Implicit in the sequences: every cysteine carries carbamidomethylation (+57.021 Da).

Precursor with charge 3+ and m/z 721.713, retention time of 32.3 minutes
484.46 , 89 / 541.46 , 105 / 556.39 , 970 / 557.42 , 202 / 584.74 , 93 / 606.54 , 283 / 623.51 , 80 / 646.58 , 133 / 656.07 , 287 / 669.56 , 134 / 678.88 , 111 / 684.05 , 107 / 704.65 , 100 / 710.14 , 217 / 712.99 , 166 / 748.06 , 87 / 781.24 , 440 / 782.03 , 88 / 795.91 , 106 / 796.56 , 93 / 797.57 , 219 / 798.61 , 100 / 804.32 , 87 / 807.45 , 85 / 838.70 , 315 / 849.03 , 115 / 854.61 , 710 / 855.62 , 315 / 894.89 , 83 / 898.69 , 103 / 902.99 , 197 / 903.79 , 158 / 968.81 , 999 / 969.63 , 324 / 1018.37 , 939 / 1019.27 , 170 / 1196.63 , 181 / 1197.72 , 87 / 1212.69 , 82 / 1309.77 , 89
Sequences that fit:
1. KVMEDGFSTSGGLGAGLPGVKR [99%]
Mods: none | Molecular formula: C93H155N27O30S | Theoretical neutral mass: 2162.1154 Da | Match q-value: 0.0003 | Protein: Serine/threonine-protein kinase RsbT (rsbT, P42411) | Protein positions: 88-109 | Organism: Bacillus subtilis | Measured neutral mass: 2162.117 Da | Order taken from the database: G6-F7, S8-S10, A15-G16, P18-R22
Fragment assignments:
484.46 , 89 y10(2+) / 541.46 , 105 y12(2+) / 556.39 , 970 y5 / 557.42 , 202 y5 isotope / 584.74 , 93 ? / 606.54 , 283 ? / 623.51 , 80 ? / 646.58 , 133 b13-H2O(2+) / 656.07 , 287 ? / 669.56 , 134 y6 / 678.88 , 111 y15(2+) / 684.05 , 107 b14(2+) / 704.65 , 100 ? / 710.14 , 217 ? / 712.99 , 166 ? / 748.06 , 87 b16(2+) / 781.24 , 440 y17(2+) / 782.03 , 88 ? / 795.91 , 106 ? / 796.56 , 93 ? / 797.57 , 219 y8 / 798.61 , 100 y8 isotope / 804.32 , 87 b17(2+) / 807.45 , 85 b7 / 838.70 , 315 y18(2+) / 849.03 , 115 ? / 854.61 , 710 y9 / 855.62 , 315 y9 isotope / 894.89 , 83 ? / 898.69 , 103 ? / 902.99 , 197 y19(2+) / 903.79 , 158 ? / 968.81 , 999 y20(2+) / 969.63 , 324 ? / 1018.37 , 939 y21(2+) / 1019.27 , 170 ? / 1196.63 , 181 b12 / 1197.72 , 87 b12 isotope / 1212.69 , 82 ? / 1309.77 , 89 b13

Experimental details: The material is from Bacillus subtilis subsp. subtilis str. 168. It compares small protein enrichment on small-pore solid phase material, alternative proteases to trypsin (Lys-C, Arg-C, chymotrypsin) and a proteogenomic search database, and applies the protocol to cells grown under 14 conditions. Sample details: strain: 168 trp+; material: cells (intracellular proteins); extract: Arg-C digest; method: LTQ Orbitrap Elite, CID. Proteolysis was carried out with trypsin. Fragmentation = CID. Fragment masses are of low resolution, good to about 0.5 m/z.